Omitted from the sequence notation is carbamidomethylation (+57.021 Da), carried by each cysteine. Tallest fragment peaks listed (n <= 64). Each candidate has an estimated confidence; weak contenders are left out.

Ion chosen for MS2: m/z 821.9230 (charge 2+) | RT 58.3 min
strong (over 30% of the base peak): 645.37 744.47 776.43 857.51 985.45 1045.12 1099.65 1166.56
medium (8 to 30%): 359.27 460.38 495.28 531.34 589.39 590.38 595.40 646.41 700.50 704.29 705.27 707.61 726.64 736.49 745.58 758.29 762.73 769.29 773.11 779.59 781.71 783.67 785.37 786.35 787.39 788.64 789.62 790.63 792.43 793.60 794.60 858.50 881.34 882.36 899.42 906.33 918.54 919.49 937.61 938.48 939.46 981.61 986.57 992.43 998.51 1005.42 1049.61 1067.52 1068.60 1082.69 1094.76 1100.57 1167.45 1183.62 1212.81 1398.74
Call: GDEELNQIVNATIAR [0.99]
Mods: none
Mass error: -0.5 ppm
Explained intensity: 51%
Backbone bonds with an ion: 9 of 14
Protein match: Histone H2A (C3747_23g159, A0A2V2UZ68)
Location: 141-155
Residues the ladder does not order: G1-E4, I13-R15
Fragment assignments: 359.27 is y3, 460.38 is y4, 531.34 is y5, 645.37 is y6, 744.47 is y7, 857.51 is y8, 985.45 is y9, 1099.65 is y10, 1212.81 is y11, 786.35 is b7, 899.42 is b8, 998.51 is b9, 1183.62 is b11, 769.29 is b7-NH3, 881.34 is b8-H2O, 882.36 is b8-NH3, 1166.56 is b11-NH3, 646.41 is y6 M+1, 745.58 is y7 M+1, 858.50 is y8 M+1, 986.57 is y9 M+1, 1100.57 is y10 M+1, 1167.45 is b11-NH3 M+1

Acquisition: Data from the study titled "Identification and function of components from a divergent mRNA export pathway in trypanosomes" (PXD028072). organism=Trypanosoma cruzi Dm28c. Recorded for this sample: strain: Dm28c; treatment: pull-down bait TcSub2. The proteins were cleaved with trypsin. Note that the instrument was LTQ Orbitrap XL ETD. Fragment m/z values are accurate only to about 0.5.